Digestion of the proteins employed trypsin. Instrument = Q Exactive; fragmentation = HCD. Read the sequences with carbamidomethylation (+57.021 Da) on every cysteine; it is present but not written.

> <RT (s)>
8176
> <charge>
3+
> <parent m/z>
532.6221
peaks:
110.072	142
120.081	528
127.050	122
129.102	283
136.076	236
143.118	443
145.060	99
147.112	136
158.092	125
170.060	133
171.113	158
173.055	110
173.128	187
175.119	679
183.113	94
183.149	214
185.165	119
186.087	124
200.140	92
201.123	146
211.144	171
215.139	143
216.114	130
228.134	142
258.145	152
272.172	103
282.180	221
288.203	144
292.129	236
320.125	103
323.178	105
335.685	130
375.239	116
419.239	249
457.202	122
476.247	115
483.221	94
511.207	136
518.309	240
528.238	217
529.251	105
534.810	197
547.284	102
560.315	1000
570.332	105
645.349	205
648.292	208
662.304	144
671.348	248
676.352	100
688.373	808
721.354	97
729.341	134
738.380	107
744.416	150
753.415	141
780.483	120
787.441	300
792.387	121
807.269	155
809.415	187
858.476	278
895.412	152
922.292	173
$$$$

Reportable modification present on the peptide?
No, there is none to report.

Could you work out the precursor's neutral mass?
Applying (m/z − 1.00728) × 3 yields 1594.844 Da.

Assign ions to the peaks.
AV-CO internal: 143.118
a2+: 145.060
y1-NH3+: 158.092
AV internal: 171.113
b2+: 173.055
SL-CO internal: 173.128
y1+: 175.119
SL-H2O internal: 183.113
PL-CO internal: 183.149
QG internal: 186.087
NL-CO internal: 200.140
SL internal: 201.123
PL internal: 211.144
NL internal: 228.134
LAP internal: 282.180
y2+: 288.203
y6-H2O++: 335.685
y3+: 375.239
b5+: 457.202
b6+: 528.238
y10++: 534.810
y5+: 560.315
y11++: 570.332
y6-NH3+: 671.348
y6+: 688.373
b8-NH3+: 721.354
b8+: 738.380
y7+: 787.441
b9-NH3+: 792.387
b9+: 809.415
y8+: 858.476

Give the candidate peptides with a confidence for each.
* DGGNLAPLAVQGQSLR	0.99